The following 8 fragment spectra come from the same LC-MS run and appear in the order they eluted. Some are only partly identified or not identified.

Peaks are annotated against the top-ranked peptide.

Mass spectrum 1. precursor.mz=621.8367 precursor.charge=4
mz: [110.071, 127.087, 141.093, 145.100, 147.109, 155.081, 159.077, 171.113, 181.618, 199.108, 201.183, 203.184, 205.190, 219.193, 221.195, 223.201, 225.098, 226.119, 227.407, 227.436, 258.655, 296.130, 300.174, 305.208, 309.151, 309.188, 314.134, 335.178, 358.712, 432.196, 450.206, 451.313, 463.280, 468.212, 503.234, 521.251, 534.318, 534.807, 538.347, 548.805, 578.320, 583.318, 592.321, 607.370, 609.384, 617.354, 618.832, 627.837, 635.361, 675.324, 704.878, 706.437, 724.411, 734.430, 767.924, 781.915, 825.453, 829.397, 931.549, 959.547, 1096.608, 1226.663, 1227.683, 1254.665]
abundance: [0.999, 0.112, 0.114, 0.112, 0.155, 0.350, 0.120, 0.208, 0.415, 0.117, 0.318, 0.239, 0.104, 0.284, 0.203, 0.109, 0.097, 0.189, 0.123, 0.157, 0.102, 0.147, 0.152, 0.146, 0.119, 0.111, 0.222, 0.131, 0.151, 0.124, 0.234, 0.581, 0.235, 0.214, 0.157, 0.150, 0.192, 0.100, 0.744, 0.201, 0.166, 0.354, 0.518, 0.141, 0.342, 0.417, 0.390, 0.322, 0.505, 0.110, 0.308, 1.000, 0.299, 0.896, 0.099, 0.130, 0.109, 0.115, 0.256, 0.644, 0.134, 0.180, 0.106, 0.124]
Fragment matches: none
Sequence: none found

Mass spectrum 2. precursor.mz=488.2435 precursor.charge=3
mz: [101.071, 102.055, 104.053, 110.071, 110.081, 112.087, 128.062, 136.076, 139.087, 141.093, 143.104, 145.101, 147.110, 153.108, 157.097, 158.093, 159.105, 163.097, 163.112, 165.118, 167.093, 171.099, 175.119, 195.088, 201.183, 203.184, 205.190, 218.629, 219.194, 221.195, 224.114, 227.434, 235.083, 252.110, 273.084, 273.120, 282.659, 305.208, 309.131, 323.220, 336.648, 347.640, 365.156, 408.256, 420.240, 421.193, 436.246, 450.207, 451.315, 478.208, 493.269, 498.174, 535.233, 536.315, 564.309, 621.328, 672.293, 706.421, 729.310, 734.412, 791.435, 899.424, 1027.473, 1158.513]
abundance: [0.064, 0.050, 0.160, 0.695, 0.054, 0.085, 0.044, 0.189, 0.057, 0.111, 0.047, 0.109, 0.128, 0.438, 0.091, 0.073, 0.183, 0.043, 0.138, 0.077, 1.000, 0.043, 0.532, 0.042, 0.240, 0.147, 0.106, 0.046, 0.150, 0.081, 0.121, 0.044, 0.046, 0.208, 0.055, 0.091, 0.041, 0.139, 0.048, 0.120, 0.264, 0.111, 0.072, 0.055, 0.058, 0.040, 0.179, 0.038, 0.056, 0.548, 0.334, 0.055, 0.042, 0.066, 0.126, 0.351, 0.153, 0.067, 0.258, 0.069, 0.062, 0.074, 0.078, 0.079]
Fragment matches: 175.12 [y1 +R]; 421.19 [y3 +MD]; 478.21 [y4 +G]; 672.29 [y5 +H(+57.02)]; 336.65 [y5++]; 729.31 [y6 +G]; 365.16 [y6++]; 899.42 [y8 +GL]; 450.21 [y8++]; 1027.47 [y10 +GA]; 436.25 [b1 +(+304.21)-M]; 493.27 [b2 +G]; 564.31 [b3 +A]; 621.33 [b4 +G]; 734.41 [b5 +L]; 791.44 [b6 +G]; 158.09 [y1-NH3]; 273.12 [y2-NH3]; 408.26 [a1]; 536.32 [a3]; 706.42 [a5]; 224.11 [int GH(+57.02)-CO]; 252.11 [int GH(+57.02)]; 309.13 [int GH(+57.02)G]; 498.17 [int H(+57.02)GMD]; 104.05 [imm. M]; 110.07 [imm. H]; 112.09 [imm. R-NH3]
Sequence: (+304.21)-MGAGLGH(+57.02)GMDR
How sure: 0.65
Also possible: (+304.21)-MGAGLGHGM(+57.02)DR 0.05
These differ only in where the modification sits.

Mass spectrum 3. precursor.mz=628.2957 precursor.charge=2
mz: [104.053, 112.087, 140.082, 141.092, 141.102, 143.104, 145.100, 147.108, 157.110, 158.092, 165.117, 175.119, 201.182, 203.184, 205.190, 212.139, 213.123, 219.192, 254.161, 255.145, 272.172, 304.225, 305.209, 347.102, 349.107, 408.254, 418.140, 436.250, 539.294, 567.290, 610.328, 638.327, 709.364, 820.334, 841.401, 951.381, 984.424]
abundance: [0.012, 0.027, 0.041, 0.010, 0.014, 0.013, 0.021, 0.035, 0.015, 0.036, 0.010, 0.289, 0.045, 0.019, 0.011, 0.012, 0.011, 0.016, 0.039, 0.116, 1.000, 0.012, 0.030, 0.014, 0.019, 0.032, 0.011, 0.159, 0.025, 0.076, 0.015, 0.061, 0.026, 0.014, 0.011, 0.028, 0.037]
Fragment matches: 175.12 [y1 +R]; 272.17 [y2 +P]; 820.33 [y7]; 436.25 [b1 +(+304.21)-M]; 567.29 [b2 +M]; 638.33 [b3 +A]; 709.36 [b4 +A]; 984.42 [b6 +C(+57.02)D]; 158.09 [y1-NH3]; 254.16 [y2-H2O]; 255.15 [y2-NH3]; 408.25 [a1]; 539.29 [a2]; 610.33 [a3]; 347.10 [int AC(+57.02)D]; 418.14 [int AAC(+57.02)D]; 104.05 [imm. M]; 112.09 [imm. R-NH3]; 305.21 [cleaved tag]
Sequence: (+304.21)-MMAAC(+57.02)DPR
How sure: 0.99
PTMs: an iTRAQ 8-plex tag on the N-terminus and carbamidomethylation on C5
Error: -4.6 ppm
Bonds covered: 6 of 7
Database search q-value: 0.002
Peptide ends: one end was not made by the enzyme

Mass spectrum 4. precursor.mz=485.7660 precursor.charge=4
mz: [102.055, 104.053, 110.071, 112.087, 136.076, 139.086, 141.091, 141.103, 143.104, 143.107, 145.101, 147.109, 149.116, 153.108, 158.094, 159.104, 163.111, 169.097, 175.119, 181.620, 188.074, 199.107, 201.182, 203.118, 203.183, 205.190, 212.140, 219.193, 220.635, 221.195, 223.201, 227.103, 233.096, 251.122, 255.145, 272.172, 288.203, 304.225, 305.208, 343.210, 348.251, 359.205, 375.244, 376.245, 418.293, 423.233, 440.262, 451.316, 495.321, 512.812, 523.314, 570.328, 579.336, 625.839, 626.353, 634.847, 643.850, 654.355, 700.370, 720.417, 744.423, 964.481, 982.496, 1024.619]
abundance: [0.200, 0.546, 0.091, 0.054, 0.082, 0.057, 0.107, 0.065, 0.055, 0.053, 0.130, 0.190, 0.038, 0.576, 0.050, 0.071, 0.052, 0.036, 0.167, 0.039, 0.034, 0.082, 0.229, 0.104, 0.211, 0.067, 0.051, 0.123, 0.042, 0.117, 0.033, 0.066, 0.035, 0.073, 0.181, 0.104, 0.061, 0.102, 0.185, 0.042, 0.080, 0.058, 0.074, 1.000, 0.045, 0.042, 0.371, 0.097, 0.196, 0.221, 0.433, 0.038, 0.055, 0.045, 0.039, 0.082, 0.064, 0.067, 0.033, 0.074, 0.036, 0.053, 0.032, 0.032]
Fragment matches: 175.12 [y1 +R]; 272.17 [y2 +P]; 343.21 [y3 +A]; 440.26 [y4 +P]; 220.64 [y4++]; 579.34 [y8++]; 643.85 [y9++ +E]; 376.25 [b1 +(+304.21)-A]; 523.31 [b2 +F]; 654.36 [b3 +M]; 158.09 [y1-NH3]; 255.15 [y2-NH3]; 423.23 [y4-NH3]; 1024.62 [y7-H2O]; 512.81 [y7-H2O++]; 570.33 [y8-H2O++]; 634.85 [y9-H2O++]; 700.37 [y10-H2O++]; 348.25 [a1]; 495.32 [a2]; 626.35 [a3]; 141.10 [int PA-CO]; 169.10 [int PA]; 102.06 [imm. E]; 104.05 [imm. M]; 112.09 [imm. R-NH3]
Sequence: (+304.21)-AFMEDST(-18.01)K(+304.21)PAPR
How sure: 0.50
Also possible: (+304.21)-AFMEDS(-18.01)TK(+304.21)PAPR 0.35; (+304.21)-AFMED(-18.01)STK(+304.21)PAPR 0.05
These differ only in where the modification sits.

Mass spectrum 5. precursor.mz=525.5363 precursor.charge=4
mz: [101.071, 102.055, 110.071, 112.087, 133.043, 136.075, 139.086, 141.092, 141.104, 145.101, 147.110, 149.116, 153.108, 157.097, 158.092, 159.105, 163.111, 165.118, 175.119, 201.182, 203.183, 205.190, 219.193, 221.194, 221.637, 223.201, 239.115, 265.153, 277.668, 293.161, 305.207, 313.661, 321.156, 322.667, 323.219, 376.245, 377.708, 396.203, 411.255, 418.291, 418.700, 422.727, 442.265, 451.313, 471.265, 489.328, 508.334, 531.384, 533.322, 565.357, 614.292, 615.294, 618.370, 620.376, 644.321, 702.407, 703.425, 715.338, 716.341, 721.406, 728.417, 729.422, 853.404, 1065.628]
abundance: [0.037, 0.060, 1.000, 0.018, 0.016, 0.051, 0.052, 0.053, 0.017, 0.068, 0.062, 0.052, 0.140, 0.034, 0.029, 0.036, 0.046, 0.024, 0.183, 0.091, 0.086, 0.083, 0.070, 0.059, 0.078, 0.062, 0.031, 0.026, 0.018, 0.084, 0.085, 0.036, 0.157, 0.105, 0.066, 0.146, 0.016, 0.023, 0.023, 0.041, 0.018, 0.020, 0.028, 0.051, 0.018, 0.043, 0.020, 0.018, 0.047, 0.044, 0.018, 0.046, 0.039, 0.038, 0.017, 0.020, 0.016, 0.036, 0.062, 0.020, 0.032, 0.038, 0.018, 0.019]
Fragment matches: 175.12 [y1 +R]; 411.26 [y4++ +K(+304.21)VD]; 1065.63 [y6 +PF]; 533.32 [y6++]; 442.27 [b1 +(+304.21)-H]; 221.64 [b1++]; 265.15 [b2++ +S]; 644.32 [b3 +D]; 322.67 [b3++]; 396.20 [b4++ +F]; 158.09 [y1-NH3]; 313.66 [b3-H2O++]; 101.07 [imm. Q]; 110.07 [imm. H]; 112.09 [imm. R-NH3]
Sequence: (+304.21)-HSDFQNPFK(+304.21)VDR at M+1
How sure: 0.95
PTMs: an iTRAQ 8-plex tag on the N-terminus and an iTRAQ 8-plex tag on K9
Bonds covered: 7 of 11
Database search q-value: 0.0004

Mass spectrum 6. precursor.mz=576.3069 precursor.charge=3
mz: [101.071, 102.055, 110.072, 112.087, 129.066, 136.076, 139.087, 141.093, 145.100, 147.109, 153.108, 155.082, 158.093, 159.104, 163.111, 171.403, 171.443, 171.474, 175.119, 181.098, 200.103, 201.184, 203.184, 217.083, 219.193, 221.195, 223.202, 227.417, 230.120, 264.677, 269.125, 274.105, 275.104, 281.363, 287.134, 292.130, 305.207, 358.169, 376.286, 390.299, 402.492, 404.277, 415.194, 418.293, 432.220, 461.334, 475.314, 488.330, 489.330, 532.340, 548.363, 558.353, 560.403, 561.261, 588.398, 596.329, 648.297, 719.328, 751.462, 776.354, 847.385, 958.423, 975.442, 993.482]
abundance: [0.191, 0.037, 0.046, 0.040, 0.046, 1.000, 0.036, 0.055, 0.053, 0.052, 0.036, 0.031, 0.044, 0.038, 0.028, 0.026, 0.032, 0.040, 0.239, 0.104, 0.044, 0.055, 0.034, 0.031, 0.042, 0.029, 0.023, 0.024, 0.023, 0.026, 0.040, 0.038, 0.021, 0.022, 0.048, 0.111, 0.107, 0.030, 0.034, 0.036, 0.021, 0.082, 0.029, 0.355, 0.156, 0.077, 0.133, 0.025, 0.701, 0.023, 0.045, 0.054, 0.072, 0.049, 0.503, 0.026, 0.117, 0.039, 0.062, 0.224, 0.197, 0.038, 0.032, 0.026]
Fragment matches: 175.12 [y1 +R]; 432.22 [y4 +GAE]; 561.26 [y5 +E]; 648.30 [y6 +S]; 719.33 [y7 +A]; 776.35 [y8 +G]; 847.39 [y9 +A]; 975.44 [y10 +Q]; 418.29 [b1 +(+304.21)-L]; 489.33 [b2 +A]; 588.40 [b3 +V]; 751.46 [b4 +Y]; 158.09 [y1-NH3]; 287.13 [y2-NH3]; 358.17 [y3-NH3]; 415.19 [y4-NH3]; 958.42 [y10-NH3]; 390.30 [a1]; 461.33 [a2]; 560.40 [a3]; 129.07 [int AG]; 200.10 [int QA]; 217.08 [int SE]; 292.13 [int YQ]; 101.07 [imm. Q]; 102.06 [imm. E]; 112.09 [imm. R-NH3]; 136.08 [imm. Y]
Sequence: (+304.21)-LAVYQAGASEGAER at M+1
How sure: 0.99
PTMs: an iTRAQ 8-plex tag on the N-terminus
Bonds covered: 11 of 13
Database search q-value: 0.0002

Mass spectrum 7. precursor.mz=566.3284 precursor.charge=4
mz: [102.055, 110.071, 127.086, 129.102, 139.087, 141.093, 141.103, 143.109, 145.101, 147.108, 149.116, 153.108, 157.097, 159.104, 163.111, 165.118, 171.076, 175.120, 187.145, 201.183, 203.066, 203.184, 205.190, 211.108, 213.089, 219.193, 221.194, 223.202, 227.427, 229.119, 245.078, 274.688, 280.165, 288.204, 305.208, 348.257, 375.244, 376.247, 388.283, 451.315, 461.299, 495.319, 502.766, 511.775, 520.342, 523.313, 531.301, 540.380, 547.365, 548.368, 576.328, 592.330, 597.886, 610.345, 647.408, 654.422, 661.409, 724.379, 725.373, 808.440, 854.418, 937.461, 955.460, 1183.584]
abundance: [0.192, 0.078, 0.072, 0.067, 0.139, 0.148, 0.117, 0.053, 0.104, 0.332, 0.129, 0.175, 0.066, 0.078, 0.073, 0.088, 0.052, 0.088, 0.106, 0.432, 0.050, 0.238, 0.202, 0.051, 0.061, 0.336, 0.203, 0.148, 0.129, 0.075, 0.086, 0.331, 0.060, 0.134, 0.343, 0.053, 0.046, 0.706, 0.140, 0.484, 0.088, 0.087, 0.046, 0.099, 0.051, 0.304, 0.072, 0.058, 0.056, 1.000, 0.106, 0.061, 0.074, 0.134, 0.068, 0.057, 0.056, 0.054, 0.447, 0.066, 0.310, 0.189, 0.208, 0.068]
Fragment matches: 451.32 [y1 +K(+304.21)]; 548.37 [y2 +P]; 274.69 [y2++]; 597.89 [y5++ +DK(+304.21)V]; 654.42 [y6++ +L]; 376.25 [b1 +(+304.21)-A]; 523.31 [b2 +F]; 610.35 [b3 +S]; 725.37 [b4 +D]; 854.42 [b5 +E]; 955.46 [b6 +T]; 1183.58 [b8 +LD]; 808.44 [b9++ +K(+304.21)]; 592.33 [b3-H2O]; 937.46 [b6-H2O]; 348.26 [a1]; 495.32 [a2]; 203.07 [int SD]; 229.12 [int LD]; 102.06 [imm. E]; 305.21 [cleaved tag]
Sequence: (+304.21)-AFSDETLDK(+304.21)VPK(+304.21)
How sure: 0.99
PTMs: an iTRAQ 8-plex tag on the N-terminus, an iTRAQ 8-plex tag on K9 and an iTRAQ 8-plex tag on K12
Error: -8.4 ppm
Bonds covered: 11 of 11
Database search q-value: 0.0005
Peptide ends: one end was not made by the enzyme

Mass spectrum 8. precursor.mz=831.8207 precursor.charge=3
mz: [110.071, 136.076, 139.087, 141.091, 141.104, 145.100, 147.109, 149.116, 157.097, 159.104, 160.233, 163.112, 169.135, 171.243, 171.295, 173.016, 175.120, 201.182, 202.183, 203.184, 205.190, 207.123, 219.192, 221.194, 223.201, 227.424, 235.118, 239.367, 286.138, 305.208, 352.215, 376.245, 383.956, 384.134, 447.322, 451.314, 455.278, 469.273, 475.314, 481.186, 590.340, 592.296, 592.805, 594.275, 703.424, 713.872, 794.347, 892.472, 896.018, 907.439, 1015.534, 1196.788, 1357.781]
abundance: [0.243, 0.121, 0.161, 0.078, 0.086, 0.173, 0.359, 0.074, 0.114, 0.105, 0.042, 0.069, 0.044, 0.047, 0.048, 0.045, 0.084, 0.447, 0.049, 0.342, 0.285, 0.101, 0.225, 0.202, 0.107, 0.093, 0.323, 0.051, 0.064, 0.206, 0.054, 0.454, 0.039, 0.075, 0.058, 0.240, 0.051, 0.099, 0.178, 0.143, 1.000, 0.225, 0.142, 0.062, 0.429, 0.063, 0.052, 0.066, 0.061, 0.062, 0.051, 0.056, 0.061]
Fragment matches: 451.31 [y1 +K(+304.21)]; 1196.79 [y5]; 376.25 [b1 +(+304.21)-A]; 475.31 [b2 +V]; 590.34 [b3 +D]; 703.42 [b4 +I]; 469.27 [b6++ +PH]; 592.30 [b8++ +MD]; 447.32 [a2]; 110.07 [imm. H]; 305.21 [cleaved tag]
Sequence: (+304.21)-AVDIPHMDIEALK(+304.21)K(+304.21) at M+1
How sure: 0.99
PTMs: an iTRAQ 8-plex tag on the N-terminus, an iTRAQ 8-plex tag on K13 and an iTRAQ 8-plex tag on K14
Bonds covered: 8 of 13
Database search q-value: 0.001

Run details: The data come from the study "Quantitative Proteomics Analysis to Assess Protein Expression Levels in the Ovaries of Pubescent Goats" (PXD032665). Sample species: Capra hircus. Sample details: strain: Anhui white goat; material: ovary; itraq mix: prepubertal and pubertal ovaries. Proteolytic enzyme: trypsin. Instrument of acquisition: Q Exactive HF.